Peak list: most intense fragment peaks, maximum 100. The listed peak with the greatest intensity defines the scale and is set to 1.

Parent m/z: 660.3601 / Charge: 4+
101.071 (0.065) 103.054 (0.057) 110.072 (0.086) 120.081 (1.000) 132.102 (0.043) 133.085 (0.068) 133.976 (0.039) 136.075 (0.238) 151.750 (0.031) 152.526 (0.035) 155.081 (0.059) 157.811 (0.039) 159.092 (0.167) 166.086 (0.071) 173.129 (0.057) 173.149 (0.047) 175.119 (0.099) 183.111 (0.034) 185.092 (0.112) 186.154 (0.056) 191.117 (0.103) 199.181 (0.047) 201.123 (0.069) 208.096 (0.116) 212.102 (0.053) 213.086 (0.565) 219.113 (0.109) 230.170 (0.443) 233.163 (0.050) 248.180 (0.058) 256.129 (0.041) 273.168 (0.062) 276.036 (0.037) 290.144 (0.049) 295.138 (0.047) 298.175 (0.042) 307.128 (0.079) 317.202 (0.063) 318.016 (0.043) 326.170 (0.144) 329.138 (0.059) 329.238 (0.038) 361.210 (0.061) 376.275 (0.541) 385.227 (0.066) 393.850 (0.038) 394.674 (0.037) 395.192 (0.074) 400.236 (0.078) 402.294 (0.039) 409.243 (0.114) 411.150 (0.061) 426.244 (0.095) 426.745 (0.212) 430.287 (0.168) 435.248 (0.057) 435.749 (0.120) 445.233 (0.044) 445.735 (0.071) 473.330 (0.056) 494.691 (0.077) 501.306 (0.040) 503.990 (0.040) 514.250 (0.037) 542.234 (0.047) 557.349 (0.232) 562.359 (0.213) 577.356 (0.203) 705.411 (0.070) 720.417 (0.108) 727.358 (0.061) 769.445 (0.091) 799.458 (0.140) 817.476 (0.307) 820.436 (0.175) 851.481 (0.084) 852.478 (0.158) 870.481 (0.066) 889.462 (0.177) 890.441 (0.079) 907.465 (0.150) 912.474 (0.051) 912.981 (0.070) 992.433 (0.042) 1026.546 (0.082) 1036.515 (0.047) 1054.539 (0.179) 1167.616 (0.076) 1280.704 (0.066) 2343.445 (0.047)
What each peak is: 376.275 (y1 +K(tmt)), 562.359 (y2 +W), 720.417 (y4 +GT), 817.476 (y5 +P), 409.243 (y5^2+), 317.202 (b1 +(tmt)-S), 430.287 (b2 +I), 577.356 (b3 +F), 705.411 (b4 +Q), 820.436 (b5 +D), 907.465 (b6 +S), 1054.539 (b7 +F), 1167.616 (b8 +L), 1280.704 (b9 +I), 273.168 (y2-NH3^2+), 799.458 (y5-H2O), 400.236 (y5-H2O^2+), 889.462 (b6-H2O), 890.441 (b6-NH3), 1036.515 (b7-H2O), 402.294 (a2), 1026.546 (a7), 155.081 (internal-PG), 173.129 (internal-IS-CO), 183.111 (internal-IS-H2O), 185.092 (internal-PD-CO), 201.123 (internal-IS), 213.086 (internal-PD), 256.129 (internal-PGT), 326.170 (internal-IPD), 101.071 (Q immonium), 120.081 (F immonium), 159.092 (W immonium), 230.170 (cleaved tag)
Shortlist:
1. (tmt)-SIFQDSFLIPDISEPGTWK(tmt) (confidence 99%)
Bonds covered: 13 of 18; Specificity: one end was not made by the enzyme; Residues the ladder does not order: P10-E14, G16-T17

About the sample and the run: The analysed material came from Bos taurus. Conditions of this sample: strain: Holstein; material: blood plasma. The proteins underwent trypsin digestion. MS/MS acquired on Q Exactive Plus.